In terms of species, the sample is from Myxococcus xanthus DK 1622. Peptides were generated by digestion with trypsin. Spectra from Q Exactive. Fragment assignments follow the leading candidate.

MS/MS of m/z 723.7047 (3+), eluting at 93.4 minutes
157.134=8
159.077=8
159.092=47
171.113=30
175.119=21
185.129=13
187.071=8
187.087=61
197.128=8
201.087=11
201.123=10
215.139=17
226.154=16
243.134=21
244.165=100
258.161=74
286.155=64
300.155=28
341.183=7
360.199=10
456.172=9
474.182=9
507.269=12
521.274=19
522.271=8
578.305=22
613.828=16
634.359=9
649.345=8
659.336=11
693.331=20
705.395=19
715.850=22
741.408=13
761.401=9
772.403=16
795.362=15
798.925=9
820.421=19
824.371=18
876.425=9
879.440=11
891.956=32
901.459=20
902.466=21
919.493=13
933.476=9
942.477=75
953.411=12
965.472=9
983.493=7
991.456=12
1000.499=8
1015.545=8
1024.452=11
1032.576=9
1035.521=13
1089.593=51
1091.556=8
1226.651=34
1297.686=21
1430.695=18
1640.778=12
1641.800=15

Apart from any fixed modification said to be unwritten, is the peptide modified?
No, nothing to report.

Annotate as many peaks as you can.
- 244.165: y2
- 521.274: y5
- 634.359: y6
- 705.395: y7
- 820.421: y8
- 919.493: y9
- 1032.576: y10
- 1089.593: y11
- 1226.651: y12
- 613.828: y12++
- 1297.686: y13
- 649.345: y13++
- 741.408: y15++
- 798.925: y16++
- 891.956: y18++
- 942.477: y19++
- 1035.521: y20++
- 286.155: b2
- 226.154: y2-H2O
- 902.466: y9-NH3
- 1015.545: y10-NH3
- 933.476: y19-H2O++
- 258.161: a2
- 157.134: AL-CO internal
- 159.077: TG internal
- 171.113: GL internal
- 185.129: AL internal
- 187.071: GE internal
- 300.155: DAL internal
- 159.092: Imm-W

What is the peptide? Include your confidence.
VWTGEDALAHGLVDALGGYPK, probability 99%
Likely interfering peptide: KTNDSILELEAEMDAFANR [z=3] - y1 175.119, y3 360.199, y4 507.269, y5 578.305, b6 659.336, y6 693.331, y7 824.371, b8 901.459, y8 953.411, y9 1024.452